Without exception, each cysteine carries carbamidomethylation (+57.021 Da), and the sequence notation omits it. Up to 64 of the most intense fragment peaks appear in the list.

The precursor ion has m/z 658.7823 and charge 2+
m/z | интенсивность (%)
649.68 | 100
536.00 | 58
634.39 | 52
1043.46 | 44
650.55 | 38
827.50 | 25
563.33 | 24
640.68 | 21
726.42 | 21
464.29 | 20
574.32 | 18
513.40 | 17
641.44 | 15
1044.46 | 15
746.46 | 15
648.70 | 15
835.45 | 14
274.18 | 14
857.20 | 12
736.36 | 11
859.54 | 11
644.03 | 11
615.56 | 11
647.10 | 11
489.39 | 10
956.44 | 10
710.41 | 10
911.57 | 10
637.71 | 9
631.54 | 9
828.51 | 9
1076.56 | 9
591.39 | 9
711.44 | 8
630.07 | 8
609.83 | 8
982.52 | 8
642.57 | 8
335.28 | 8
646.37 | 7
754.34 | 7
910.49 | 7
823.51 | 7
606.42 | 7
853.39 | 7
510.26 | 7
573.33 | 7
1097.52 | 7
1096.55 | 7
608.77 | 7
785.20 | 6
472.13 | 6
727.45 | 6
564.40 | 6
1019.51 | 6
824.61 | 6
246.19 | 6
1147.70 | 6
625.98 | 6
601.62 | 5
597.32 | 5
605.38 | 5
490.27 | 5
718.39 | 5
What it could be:
#1 SWSETYVECR | firm
Share of listed intensity explained: 46% | Cleavages seen: 8 of 9 | Observed mass: 1315.550 Da | Residues the ladder does not order: C9-R10
Fragment matches: 335.28 is y2+, 464.29 is y3+, 563.33 is y4+, 726.42 is y5+, 827.50 is y6+, 956.44 is y7+, 1043.46 is y8+, 615.56 is y9++, 274.18 is b2+, 490.27 is b4+, 591.39 is b5+, 754.34 is b6+, 853.39 is b7+, 982.52 is b8+, 513.40 is y8-H2O++, 472.13 is b4-H2O+, 573.33 is b5-H2O+, 736.36 is b6-H2O+, 835.45 is b7-H2O+, 246.19 is a2+, 649.68 is precursor-H2O++, 564.40 is y4+ M+1, 727.45 is y5+ M+1, 828.51 is y6+ M+1, 1044.46 is y8+ M+1

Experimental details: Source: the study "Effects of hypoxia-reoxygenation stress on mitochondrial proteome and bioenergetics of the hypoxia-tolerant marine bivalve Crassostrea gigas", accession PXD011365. organism=Magallana gigas. Sample details: material: gill mitochondria; extract: phosphoprotein-enriched mitochondrial proteins. Protein digestion was performed with trypsin. The technique used to fragment the peptides was CID. Fragment masses are of low resolution, good to about 0.5 m/z.